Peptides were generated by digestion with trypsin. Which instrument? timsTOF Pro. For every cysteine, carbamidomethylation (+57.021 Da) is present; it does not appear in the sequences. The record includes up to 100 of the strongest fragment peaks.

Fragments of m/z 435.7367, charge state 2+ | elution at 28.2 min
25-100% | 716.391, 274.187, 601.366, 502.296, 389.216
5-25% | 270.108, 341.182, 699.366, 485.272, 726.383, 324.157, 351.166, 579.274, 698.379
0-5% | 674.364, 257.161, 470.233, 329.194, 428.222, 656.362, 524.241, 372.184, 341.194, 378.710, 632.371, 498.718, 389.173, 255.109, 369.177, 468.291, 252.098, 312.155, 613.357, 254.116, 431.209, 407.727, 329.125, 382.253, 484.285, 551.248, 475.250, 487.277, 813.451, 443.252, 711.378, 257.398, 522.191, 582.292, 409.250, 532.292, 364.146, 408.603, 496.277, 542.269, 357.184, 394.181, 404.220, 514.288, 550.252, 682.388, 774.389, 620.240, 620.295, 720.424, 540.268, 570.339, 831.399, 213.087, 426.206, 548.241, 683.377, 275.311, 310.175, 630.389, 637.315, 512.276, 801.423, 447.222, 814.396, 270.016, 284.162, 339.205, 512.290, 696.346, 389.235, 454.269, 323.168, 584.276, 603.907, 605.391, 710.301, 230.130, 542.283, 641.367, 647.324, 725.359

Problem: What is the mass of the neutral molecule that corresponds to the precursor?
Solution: 869.459 Da, which is the difference m/z − 1.00728 multiplied by 2.

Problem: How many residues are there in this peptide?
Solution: The peptide is 8 residues long.

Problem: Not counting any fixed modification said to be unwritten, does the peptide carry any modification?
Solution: No, nothing to report.

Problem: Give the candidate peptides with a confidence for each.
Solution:
1. AAPELDVR [90%]

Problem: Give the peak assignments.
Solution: y2 = 274.19, y3 = 389.22, y4 = 502.30, b4 = 369.18, b7 = 696.35, y2-NH3 = 257.16, y3-NH3 = 372.18, y4-H2O = 484.29, y4-NH3 = 485.27, y6-NH3 = 711.38, b4-H2O = 351.17, b6-H2O = 579.27, a4 = 341.18

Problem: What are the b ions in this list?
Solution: b4 and b7.

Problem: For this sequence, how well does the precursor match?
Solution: Theoretical m/z 435.7376; mass error -2.1 ppm.